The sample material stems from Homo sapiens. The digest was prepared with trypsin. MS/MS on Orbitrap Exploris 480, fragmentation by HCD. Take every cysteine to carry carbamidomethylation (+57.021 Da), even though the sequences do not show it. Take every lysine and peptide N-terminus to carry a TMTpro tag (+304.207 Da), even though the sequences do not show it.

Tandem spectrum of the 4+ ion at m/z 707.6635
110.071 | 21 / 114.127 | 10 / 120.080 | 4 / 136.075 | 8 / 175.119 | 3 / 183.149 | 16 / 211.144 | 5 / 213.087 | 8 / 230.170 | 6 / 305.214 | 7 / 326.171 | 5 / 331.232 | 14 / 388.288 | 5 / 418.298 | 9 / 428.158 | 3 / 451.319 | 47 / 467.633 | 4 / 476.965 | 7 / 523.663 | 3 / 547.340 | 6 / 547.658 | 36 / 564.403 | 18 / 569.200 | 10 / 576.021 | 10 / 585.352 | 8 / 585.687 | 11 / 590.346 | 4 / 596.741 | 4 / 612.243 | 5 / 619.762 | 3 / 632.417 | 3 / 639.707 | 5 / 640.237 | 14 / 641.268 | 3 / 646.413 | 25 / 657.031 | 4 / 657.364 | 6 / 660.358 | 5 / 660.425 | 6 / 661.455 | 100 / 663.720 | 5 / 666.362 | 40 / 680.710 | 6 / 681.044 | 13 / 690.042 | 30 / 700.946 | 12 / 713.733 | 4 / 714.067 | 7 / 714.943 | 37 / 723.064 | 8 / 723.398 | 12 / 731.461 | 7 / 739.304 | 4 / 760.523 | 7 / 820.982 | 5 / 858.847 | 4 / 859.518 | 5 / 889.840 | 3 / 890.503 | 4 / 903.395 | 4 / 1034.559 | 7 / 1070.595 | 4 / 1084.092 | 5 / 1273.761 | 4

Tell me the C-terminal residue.
K, that is, lysine.

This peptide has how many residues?
Length: 16 residues.

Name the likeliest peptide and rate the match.
IEIAQKHPDIY[Phospho]AVPIK
Conf.: 99%
Lower-ranked matches: nothing close

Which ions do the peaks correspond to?
661.455 -> y3+, 451.319 -> y1+, 666.362 -> b11+++, 714.943 -> b7++, 547.658 -> b9+++, 690.042 -> b12+++, 646.413 -> b6++, 110.071 -> Imm-H, 564.403 -> y2+, 183.149 -> PI-CO internal, 640.237 -> PDIY[Phospho]A internal, 331.232 -> y3++, 723.398 -> b13+++ isotope, 585.687 -> b10+++ isotope, 569.200 -> PDIY[Phospho] internal, 418.298 -> b1+, 585.352 -> b10+++, 213.087 -> PD internal, 723.064 -> b13+++, 136.075 -> Imm-Y, 731.461 -> b4+, 305.214 -> intact tag, 476.965 -> b7+++, 760.523 -> y4+, 1034.559 -> b12++, 547.340 -> b2+, 660.425 -> b3+, 1084.092 -> b13++, 820.982 -> b9++, 211.144 -> PI internal, 859.518 -> b5+, 326.171 -> PDI internal, 739.304 -> PDIY[Phospho]AV internal, 428.158 -> IY[Phospho]A internal

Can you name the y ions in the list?
y1, y2, y3 and y4.

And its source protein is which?
Tight junction protein 2 (TJP2, Q9UDY2), residues 1108 to 1123.

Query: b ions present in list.
b1, b2, b3, b4, b5, b6, b7, b9, b10, b11, b12 and b13.